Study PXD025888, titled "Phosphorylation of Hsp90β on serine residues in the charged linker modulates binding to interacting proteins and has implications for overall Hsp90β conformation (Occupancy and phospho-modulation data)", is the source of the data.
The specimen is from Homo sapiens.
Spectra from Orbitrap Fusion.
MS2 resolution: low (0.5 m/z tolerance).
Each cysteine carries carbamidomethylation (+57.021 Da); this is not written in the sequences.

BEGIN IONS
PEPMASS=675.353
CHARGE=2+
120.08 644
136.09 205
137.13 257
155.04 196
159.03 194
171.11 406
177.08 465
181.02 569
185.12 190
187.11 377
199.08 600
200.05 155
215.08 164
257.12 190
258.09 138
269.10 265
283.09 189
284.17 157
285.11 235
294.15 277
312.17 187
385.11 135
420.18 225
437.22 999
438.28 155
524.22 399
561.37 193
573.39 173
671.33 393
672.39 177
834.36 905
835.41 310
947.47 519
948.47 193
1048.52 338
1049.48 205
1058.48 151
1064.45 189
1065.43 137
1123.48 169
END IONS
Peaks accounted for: 155.04 (y1), 269.10 (y2), 437.22 (y4), 524.22 (y5), 671.33 (y6), 834.36 (y7), 947.47 (y8), 1048.52 (y9), 573.39 (y10^2+), 137.13 (y1-H2O), 420.18 (y4-NH3), 187.11 (b2-H2O), 285.11 (b3-NH3), 385.11 (b4-H2O), 177.08 (a2), 120.08 (imm. F), 136.09 (imm. Y), 438.28 (y4 iso1), 672.39 (y6 iso1), 835.41 (y7 iso1), 948.47 (y8 iso1), 1049.48 (y9 iso1)
Call: GFPTIYFSPANK(+8), 99%
Chemical formula: C59[13C]6H92N12[15N]2O17 | Cleavages seen: 9 of 11 | Species: Homo sapiens | Measured neutral mass: 1348.691 Da | Order taken from the database: G1-F2, P9-A10